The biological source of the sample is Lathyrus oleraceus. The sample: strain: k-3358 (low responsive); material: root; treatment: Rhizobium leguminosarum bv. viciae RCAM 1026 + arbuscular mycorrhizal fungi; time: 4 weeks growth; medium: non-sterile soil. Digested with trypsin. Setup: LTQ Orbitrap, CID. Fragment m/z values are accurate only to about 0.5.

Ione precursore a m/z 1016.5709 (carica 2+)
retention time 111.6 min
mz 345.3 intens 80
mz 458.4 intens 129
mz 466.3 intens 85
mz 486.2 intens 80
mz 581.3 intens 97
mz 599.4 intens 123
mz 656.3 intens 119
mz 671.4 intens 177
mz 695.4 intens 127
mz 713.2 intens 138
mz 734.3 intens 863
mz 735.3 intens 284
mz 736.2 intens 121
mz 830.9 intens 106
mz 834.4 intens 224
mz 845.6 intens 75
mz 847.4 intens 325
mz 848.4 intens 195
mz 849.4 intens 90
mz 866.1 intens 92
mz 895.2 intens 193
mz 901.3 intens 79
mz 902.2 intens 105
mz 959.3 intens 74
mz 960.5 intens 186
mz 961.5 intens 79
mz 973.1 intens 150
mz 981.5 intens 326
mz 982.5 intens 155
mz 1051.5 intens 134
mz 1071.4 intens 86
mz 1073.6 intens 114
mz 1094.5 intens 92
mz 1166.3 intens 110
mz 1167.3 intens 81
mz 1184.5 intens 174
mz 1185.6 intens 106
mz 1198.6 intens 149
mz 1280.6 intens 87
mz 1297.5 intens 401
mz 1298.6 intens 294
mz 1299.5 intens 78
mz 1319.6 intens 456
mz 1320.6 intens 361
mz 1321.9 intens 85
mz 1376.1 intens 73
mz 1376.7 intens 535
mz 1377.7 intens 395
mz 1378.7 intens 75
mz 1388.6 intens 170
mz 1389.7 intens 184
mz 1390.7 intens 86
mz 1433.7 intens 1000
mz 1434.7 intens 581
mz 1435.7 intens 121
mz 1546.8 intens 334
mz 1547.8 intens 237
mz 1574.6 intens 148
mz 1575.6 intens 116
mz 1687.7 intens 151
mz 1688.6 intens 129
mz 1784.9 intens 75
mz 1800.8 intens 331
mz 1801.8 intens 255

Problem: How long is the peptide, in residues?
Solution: 19 amino acid residues.

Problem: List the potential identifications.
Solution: DSVAILGGPQLFYNVLLGR
Chance of being right: 90%

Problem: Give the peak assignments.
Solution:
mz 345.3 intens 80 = unassigned
mz 458.4 intens 129 = y4
mz 466.3 intens 85 = unassigned
mz 486.2 intens 80 = b5
mz 581.3 intens 97 = b6-H2O
mz 599.4 intens 123 = b6
mz 656.3 intens 119 = b7
mz 671.4 intens 177 = y6
mz 695.4 intens 127 = b8-H2O
mz 713.2 intens 138 = b8
mz 734.3 intens 863 = unassigned
mz 735.3 intens 284 = unassigned
mz 736.2 intens 121 = unassigned
mz 830.9 intens 106 = y15(2+)
mz 834.4 intens 224 = y7
mz 845.6 intens 75 = unassigned
mz 847.4 intens 325 = unassigned
mz 848.4 intens 195 = unassigned
mz 849.4 intens 90 = unassigned
mz 866.1 intens 92 = y16(2+)
mz 895.2 intens 193 = unassigned
mz 901.3 intens 79 = unassigned
mz 902.2 intens 105 = unassigned
mz 959.3 intens 74 = y18(2+)
mz 960.5 intens 186 = unassigned
mz 961.5 intens 79 = unassigned
mz 973.1 intens 150 = unassigned
mz 981.5 intens 326 = y8
mz 982.5 intens 155 = y8 13C
mz 1051.5 intens 134 = b11
mz 1071.4 intens 86 = unassigned
mz 1073.6 intens 114 = unassigned
mz 1094.5 intens 92 = y9
mz 1166.3 intens 110 = unassigned
mz 1167.3 intens 81 = unassigned
mz 1184.5 intens 174 = unassigned
mz 1185.6 intens 106 = unassigned
mz 1198.6 intens 149 = b12
mz 1280.6 intens 87 = unassigned
mz 1297.5 intens 401 = unassigned
mz 1298.6 intens 294 = unassigned
mz 1299.5 intens 78 = unassigned
mz 1319.6 intens 456 = y11
mz 1320.6 intens 361 = y11 13C
mz 1321.9 intens 85 = unassigned
mz 1376.1 intens 73 = unassigned
mz 1376.7 intens 535 = y12
mz 1377.7 intens 395 = y12 13C
mz 1378.7 intens 75 = unassigned
mz 1388.6 intens 170 = unassigned
mz 1389.7 intens 184 = unassigned
mz 1390.7 intens 86 = unassigned
mz 1433.7 intens 1000 = y13
mz 1434.7 intens 581 = y13 13C
mz 1435.7 intens 121 = unassigned
mz 1546.8 intens 334 = y14
mz 1547.8 intens 237 = y14 13C
mz 1574.6 intens 148 = unassigned
mz 1575.6 intens 116 = unassigned
mz 1687.7 intens 151 = b16
mz 1688.6 intens 129 = b16 13C
mz 1784.9 intens 75 = unassigned
mz 1800.8 intens 331 = b17
mz 1801.8 intens 255 = b17 13C

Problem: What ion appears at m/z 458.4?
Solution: The peak at m/z 458.4 comes from y4, that is, the last 4 residues (LLGR), charge 1+.

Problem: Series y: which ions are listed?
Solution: y4, y6, y7, y8, y9, y11, y12, y13, y14, y15, y16 and y18.